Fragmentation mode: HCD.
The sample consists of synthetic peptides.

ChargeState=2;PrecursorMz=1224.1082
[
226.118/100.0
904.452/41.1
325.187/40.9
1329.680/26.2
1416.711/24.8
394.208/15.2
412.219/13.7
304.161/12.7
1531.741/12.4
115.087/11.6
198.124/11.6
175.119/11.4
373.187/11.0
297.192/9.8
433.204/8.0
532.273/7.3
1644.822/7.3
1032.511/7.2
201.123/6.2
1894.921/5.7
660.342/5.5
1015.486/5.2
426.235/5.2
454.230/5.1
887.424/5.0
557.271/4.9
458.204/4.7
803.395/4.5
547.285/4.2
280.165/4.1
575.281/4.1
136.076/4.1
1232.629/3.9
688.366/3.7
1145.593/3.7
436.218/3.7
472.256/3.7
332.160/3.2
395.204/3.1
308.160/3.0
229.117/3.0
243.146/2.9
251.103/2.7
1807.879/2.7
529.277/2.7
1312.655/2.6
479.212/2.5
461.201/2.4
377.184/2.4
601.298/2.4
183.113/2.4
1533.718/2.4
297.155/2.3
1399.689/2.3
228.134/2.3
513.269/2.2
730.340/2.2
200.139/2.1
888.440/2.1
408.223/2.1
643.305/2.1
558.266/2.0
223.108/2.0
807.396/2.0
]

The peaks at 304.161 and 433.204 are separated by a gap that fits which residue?
Difference 129.043, in line with glutamate (E) (residue mass 129.043).

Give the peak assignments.
175.119 y1
304.161 y2
433.204 y3
532.273 y4
807.396 y6
904.452 y7
1032.511 y8
1145.593 y9
1232.629 y10
1329.680 y11
1416.711 y12
1531.741 y13
1644.822 y14
1807.879 y15
1894.921 y16
229.117 b2
454.230 b4
803.395 b7
643.305 y5-17
887.424 y7-17
1015.486 y8-17
1312.655 y11-17
1399.689 y12-17
308.160 b3-18
436.218 b4-18
201.123 a2
426.235 a4
198.124 int(PQ-28)
200.139 int(QV-28)
223.108 int(SY-28)
226.118 int(PQ)
228.134 int(QV)
251.103 int(SY)
325.187 int(VPQ)
373.187 int(QPF)
412.219 int(PQVS)
472.256 int(PFQV)
479.212 int(SYLD)
575.281 int(PQVSY)
601.298 int(PFQVE)
688.366 int(PQVSYL)
730.340 int(PFQVEE)
136.076 immonium Y

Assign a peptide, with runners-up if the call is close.
EVPQVSYLDSPSLQPFQVEER
Confidence: 0.99